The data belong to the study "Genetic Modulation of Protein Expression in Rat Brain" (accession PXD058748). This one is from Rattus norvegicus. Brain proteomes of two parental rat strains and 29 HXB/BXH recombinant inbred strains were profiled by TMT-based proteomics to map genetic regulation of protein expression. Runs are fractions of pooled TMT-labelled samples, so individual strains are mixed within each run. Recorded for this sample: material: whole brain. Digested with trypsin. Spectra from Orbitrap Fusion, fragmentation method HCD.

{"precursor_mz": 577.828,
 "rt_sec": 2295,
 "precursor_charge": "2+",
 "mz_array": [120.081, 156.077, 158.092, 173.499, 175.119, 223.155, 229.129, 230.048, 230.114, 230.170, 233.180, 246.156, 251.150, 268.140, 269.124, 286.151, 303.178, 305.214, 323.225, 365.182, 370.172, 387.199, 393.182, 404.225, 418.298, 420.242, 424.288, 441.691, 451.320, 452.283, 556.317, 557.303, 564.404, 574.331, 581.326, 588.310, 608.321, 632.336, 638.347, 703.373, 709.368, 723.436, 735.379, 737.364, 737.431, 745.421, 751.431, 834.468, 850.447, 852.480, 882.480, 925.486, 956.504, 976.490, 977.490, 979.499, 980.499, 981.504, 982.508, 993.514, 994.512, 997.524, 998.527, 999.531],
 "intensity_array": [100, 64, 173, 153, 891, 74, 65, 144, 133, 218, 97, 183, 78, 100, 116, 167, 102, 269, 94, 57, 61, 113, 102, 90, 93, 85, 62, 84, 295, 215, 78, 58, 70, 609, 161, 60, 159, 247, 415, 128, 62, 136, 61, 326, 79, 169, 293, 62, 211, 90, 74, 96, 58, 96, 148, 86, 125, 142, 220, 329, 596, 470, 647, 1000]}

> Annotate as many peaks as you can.
175.119 → y1+
303.178 → y2+
404.225 → y3+
574.331 → y5+
703.373 → y6+
452.283 → b1+
581.326 → b2+
638.347 → b3+
751.431 → b4+
852.480 → b5+
158.092 → y1-NH3+
286.151 → y2-NH3+
387.199 → y3-NH3+
556.317 → y5-H2O+
557.303 → y5-NH3+
834.468 → b5-H2O+
424.288 → a1+
723.436 → a4+
120.081 → imm(F)
305.214 → cleaved tag

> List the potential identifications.
  [+304.2071]-FEGLTQR - 0.99

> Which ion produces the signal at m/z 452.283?
m/z 452.283, ion b1+, the first residue (F), charge 1+.

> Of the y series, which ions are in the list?
y1, y2, y3, y5 and y6.

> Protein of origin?
non-specific serine/threonine protein kinase (Stk38l, A0ABK0LVI7), residues 455 to 461.

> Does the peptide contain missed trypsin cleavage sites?
No, none.